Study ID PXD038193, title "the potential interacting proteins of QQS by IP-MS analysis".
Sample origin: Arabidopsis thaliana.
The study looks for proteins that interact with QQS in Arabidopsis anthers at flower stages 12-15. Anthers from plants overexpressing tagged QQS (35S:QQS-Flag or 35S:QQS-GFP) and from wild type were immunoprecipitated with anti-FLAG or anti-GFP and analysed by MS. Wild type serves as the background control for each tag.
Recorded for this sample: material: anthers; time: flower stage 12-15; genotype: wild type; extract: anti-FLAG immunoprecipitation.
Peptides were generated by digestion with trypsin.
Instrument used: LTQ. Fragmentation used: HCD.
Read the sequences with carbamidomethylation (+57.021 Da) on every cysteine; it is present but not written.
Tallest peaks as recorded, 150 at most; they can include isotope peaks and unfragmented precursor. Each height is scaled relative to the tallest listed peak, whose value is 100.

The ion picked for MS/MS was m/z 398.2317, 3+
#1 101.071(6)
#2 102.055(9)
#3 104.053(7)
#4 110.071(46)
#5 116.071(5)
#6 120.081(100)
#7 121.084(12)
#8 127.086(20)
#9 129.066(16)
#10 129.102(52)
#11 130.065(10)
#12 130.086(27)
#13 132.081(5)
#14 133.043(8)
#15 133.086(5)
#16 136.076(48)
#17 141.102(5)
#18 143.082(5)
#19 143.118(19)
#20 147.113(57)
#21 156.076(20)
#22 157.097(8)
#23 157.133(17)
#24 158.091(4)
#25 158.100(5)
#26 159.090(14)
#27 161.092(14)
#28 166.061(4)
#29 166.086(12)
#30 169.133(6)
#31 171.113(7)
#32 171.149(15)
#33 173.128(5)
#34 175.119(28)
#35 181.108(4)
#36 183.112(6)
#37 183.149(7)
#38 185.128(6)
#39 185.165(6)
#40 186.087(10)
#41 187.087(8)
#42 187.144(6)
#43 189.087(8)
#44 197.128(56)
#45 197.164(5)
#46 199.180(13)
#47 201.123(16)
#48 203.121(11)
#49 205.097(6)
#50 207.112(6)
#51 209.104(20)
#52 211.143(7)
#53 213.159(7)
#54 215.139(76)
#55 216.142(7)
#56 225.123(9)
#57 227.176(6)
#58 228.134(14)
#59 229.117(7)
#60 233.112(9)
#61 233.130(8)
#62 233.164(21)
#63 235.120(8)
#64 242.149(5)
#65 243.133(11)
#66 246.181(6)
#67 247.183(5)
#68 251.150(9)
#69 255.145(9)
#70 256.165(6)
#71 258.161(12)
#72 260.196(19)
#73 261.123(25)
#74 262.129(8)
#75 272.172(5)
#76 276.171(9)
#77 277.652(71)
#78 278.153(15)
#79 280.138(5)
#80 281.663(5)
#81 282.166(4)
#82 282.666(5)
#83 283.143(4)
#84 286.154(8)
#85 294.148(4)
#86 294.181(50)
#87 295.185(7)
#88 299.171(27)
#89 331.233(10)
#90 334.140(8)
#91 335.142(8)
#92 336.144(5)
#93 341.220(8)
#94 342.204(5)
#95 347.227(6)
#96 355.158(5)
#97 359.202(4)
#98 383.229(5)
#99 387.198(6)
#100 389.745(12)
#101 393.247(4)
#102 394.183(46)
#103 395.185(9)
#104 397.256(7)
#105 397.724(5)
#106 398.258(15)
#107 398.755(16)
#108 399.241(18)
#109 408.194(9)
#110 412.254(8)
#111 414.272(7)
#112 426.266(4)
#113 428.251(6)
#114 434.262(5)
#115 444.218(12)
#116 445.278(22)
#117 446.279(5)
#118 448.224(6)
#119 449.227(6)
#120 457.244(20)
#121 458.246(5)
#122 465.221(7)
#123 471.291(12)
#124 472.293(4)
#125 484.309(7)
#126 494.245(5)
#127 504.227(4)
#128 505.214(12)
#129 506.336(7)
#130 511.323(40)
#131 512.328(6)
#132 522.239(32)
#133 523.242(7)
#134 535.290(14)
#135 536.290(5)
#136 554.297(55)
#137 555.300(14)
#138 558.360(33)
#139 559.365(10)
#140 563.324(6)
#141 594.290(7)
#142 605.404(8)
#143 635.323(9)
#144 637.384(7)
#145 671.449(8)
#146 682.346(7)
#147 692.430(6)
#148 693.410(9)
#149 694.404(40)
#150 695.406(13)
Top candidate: HAANAGLLNALK - near certain, 99%
Modifications: none; Monoisotopic mass: 1191.6724 Da; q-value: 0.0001; Observed mass: 1191.673 Da; Residues whose order the peaks leave open: H1-A2
Annotation: y(1) = 147.113, y(1)-H2O = 129.102, Imm-H = 110.071, b(4) = 394.183, y(5) = 558.360, b(6) = 522.239, y(1)-NH3 = 130.086, int LNA = 299.171, y(4) = 445.278, b(2) = 209.104, y(2) = 260.196, b(6)-NH3 = 505.214, y(5) M+1 = 559.365, y(3) = 331.233, b(5)^2 = 233.112, b(7) = 635.323, b(4) M+1 = 395.185, y(6) = 671.449, int LLN = 341.220, int LLNA = 412.254, b(5) = 465.221, b(6) M+1 = 523.242, y(4)-NH3 = 428.251, int AGL = 242.149, a(6) = 494.245, y(4) M+1 = 446.279, b(3) = 280.138, a(2) = 181.108, b(6)-H2O = 504.227